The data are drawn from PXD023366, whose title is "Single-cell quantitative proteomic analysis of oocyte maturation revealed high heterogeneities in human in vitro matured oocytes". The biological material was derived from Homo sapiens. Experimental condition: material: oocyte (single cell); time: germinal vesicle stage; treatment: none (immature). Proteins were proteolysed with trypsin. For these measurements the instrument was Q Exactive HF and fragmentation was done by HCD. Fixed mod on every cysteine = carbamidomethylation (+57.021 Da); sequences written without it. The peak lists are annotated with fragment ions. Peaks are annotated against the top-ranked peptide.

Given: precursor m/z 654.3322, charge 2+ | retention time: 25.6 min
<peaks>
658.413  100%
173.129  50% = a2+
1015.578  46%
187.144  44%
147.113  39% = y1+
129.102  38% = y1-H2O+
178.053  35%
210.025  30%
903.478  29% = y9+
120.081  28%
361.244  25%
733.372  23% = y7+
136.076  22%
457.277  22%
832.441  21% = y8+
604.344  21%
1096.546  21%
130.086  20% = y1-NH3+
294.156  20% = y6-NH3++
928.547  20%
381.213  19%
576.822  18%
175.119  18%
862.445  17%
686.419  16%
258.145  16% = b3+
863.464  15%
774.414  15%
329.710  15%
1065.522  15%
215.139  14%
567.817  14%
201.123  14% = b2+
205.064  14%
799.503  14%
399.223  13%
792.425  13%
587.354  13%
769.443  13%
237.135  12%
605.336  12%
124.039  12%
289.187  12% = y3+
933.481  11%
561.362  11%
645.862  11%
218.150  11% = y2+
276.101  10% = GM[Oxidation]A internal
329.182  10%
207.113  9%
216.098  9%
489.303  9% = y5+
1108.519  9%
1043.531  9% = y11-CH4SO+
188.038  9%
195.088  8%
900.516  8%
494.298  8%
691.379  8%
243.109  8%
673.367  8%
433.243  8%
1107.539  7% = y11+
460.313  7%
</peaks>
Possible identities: {"SLGM[Oxidation]AVEDTVAAK": "99%"}
Precursor error: +4.6 ppm
Matched intensity: 28%
Cleavages seen: 9 of 12
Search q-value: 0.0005
Precursor neutral mass: 1306.650 Da
Residues whose order the peaks leave open: S1-L2, E7-D8, T9-V10